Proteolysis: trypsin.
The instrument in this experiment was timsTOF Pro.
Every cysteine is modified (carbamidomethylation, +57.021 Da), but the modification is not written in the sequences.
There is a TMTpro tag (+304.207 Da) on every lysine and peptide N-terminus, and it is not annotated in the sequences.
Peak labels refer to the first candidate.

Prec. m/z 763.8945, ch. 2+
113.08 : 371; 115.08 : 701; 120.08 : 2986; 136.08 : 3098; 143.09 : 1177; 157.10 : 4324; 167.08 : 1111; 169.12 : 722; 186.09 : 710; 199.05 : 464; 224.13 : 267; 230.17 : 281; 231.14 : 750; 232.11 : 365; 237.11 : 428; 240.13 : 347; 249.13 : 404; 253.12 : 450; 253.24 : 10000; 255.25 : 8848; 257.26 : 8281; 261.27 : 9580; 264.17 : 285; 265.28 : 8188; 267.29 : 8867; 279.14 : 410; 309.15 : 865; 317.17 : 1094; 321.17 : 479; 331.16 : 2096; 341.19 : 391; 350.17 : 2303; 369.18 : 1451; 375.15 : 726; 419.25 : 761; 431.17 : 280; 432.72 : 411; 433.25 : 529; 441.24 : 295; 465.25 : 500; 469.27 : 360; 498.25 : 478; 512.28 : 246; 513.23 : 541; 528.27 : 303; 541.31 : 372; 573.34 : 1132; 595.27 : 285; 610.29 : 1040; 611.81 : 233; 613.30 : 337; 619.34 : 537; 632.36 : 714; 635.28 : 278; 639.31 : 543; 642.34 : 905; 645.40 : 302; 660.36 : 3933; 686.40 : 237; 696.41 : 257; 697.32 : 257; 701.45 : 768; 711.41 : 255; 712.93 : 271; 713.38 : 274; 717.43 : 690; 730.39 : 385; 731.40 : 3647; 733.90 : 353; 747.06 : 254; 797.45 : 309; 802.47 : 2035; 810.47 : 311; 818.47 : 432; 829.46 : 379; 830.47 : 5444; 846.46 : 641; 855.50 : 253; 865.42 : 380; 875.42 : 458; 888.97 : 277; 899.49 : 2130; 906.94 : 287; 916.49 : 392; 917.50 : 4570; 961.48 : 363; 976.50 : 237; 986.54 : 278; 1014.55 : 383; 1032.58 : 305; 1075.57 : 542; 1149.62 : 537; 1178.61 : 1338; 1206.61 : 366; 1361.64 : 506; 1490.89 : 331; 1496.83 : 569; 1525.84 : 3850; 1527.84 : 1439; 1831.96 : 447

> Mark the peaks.
253.12 -> y2, 350.17 -> y3, 513.23 -> y4, 610.29 -> y5, 697.32 -> y6, 419.25 -> b2, 573.34 -> b4, 660.36 -> b5, 731.40 -> b6, 830.47 -> b7, 917.50 -> b8, 1014.55 -> b9, 713.38 -> b6-H2O, 899.49 -> b8-H2O, 632.36 -> a5, 802.47 -> a7, 120.08 -> imm. F, 136.08 -> imm. Y

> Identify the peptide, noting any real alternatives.
GGPGSAVSPYPSF - 0.99

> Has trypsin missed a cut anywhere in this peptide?
The peptide contains none.

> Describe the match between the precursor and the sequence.
Theoretical m/z 763.8942; mass error +0.5 ppm.

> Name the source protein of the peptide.
Annexin (Anxa1, G3I5L3), residues 30 to 42; it is shared, with other genes numbering 1.